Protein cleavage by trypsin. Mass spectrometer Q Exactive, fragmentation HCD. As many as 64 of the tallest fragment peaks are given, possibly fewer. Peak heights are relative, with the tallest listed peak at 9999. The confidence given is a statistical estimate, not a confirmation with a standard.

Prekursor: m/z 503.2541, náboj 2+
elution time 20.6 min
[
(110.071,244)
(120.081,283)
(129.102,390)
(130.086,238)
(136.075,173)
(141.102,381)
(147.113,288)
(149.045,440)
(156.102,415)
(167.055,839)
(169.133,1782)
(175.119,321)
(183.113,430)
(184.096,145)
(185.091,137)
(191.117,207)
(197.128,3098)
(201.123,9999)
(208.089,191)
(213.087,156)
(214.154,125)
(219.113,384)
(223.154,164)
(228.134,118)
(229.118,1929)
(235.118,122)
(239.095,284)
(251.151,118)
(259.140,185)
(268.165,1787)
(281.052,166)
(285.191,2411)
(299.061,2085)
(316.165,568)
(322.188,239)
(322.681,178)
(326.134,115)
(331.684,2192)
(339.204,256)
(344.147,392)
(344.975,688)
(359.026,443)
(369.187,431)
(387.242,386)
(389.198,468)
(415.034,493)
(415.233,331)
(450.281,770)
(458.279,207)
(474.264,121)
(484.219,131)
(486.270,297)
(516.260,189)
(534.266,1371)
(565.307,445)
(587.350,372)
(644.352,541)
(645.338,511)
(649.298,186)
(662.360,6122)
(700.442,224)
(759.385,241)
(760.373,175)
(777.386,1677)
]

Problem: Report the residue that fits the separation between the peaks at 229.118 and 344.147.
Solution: Observed difference: 115.029. Matching residue: aspartate (D). Residue mass: 115.027.

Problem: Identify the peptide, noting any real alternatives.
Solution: DIDPDRFK
Confidence: very high, 99%
Close rivals: n/a

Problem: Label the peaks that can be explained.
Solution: 120.08 [Imm-F], 129.10 [y1-H2O], 130.09 [y1-NH3], 147.11 [y1], 185.09 [int(DP-CO)], 201.12 [a2], 213.09 [int(DP)], 229.12 [b2], 322.68 [y5-H2O++], 326.13 [b3-H2O], 331.68 [y5++], 344.15 [b3], 369.19 [int(PDR)], 389.20 [y6++], 450.28 [y3], 565.31 [y4], 644.35 [y5-H2O], 645.34 [y5-NH3], 662.36 [y5], 777.39 [y6]

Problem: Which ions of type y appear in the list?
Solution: y1, y3, y4, y5 and y6.

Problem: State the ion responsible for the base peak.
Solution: m/z 201.123 represents a2, namely the first 2 residues (DI), charge 1+, minus CO.

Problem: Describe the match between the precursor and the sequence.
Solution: Compared with the calculated m/z (503.2536), the error amounts to +0.9 ppm.

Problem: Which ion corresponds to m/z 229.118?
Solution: The ion b2 accounts for m/z 229.118: the first 2 residues (DI), charge 1+.